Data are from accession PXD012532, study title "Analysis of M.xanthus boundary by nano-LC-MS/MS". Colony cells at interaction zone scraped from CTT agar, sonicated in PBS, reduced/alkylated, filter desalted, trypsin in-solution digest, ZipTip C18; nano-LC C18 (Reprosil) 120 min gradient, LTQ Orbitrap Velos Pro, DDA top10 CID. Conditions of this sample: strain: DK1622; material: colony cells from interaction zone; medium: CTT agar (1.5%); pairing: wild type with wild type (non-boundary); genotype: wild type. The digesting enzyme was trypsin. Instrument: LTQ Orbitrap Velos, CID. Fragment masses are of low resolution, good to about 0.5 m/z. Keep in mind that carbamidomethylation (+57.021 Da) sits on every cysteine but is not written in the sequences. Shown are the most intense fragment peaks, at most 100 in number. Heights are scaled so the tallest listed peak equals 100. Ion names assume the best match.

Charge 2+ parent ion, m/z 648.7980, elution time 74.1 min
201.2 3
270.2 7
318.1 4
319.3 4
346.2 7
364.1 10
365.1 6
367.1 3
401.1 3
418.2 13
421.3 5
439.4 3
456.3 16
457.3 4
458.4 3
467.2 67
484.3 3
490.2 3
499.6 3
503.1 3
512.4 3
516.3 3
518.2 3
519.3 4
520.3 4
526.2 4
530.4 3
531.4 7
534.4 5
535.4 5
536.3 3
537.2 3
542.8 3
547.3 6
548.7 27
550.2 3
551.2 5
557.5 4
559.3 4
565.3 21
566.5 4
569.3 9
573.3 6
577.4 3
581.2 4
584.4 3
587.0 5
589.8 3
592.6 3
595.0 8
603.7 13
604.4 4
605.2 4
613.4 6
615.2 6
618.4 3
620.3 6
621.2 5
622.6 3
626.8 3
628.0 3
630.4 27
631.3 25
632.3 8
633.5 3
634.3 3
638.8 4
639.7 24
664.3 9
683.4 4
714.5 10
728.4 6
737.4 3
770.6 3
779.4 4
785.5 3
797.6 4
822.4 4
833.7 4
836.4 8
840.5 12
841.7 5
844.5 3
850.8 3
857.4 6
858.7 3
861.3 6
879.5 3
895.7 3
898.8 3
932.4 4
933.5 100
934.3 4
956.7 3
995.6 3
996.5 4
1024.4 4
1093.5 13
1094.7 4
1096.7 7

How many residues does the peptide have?
It has 11 residues.

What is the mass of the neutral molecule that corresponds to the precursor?
1295.581 Da. Working: subtract the proton mass 1.00728 from the m/z, then multiply by 2.

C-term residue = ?
Histidine (H).

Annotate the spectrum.
m/z 418.2: y3
m/z 565.3: y4
m/z 664.3: y5
m/z 779.4: y6
m/z 836.4: y7
m/z 933.5: y8
m/z 467.2: y8++
m/z 548.7: y9++
m/z 201.2: b2
m/z 364.1: b3
m/z 518.2: b5
m/z 879.5: b8
m/z 346.2: b3-H2O
m/z 615.2: b6-H2O
m/z 639.7: p-H2O++
m/z 566.5: y4 isotope
m/z 934.3: y8 isotope

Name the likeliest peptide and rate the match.
EAYPGDVFYVH [confident, 99%]

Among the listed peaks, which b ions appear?
b2, b3, b5 and b8.